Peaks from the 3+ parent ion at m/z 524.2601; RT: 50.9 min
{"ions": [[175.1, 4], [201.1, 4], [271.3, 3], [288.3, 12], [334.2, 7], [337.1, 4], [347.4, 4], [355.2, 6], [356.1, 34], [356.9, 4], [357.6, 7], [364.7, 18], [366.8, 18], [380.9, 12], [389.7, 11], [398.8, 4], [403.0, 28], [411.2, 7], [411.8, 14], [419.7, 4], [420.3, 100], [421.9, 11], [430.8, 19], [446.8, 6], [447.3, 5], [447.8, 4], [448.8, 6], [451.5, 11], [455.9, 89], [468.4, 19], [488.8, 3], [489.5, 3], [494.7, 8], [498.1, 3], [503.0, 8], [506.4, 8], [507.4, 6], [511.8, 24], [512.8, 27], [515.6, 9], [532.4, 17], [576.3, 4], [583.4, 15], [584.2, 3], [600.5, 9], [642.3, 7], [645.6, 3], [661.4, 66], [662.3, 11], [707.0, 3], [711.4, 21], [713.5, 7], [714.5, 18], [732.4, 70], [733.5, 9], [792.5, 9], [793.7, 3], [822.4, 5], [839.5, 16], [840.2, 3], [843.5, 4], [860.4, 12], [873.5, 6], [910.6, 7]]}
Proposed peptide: [TMTpro]-YDQQAEEDLR - 99%
PTMs: a TMTpro tag on the N-terminus; Cleavages seen: 7 of 9; From protein: Calponin-3 (Cnn3, Q9DAW9); Organism: Mus musculus; Observed mass: 1569.758 Da; Residues the ladder does not order: E7-D8, L9-R10
What each peak is:
mz,ion
420.3,b4 2+
455.9,b5 2+
732.4,y6
661.4,y5
711.4,b3
430.8,y7 2+
468.4,b1
366.8,y6 2+
532.4,y4
839.5,b4
583.4,b2
288.3,y2
860.4,y7
421.9,y7-H2O 2+
662.3,y5 isotope
733.5,y6 isotope
494.7,y8 2+
910.6,b5
446.8,b5-H2O 2+

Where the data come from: The sample was prepared from Mus musculus. Experimental condition: material: retina; mixed conditions: nine mouse strains at 4, 12 and 18 months, both sexes, plus pooled carrier channel. Peptides were produced with trypsin as the protease. Measured on Orbitrap Eclipse (CID). Expect fragment mass errors of up to 0.5 m/z.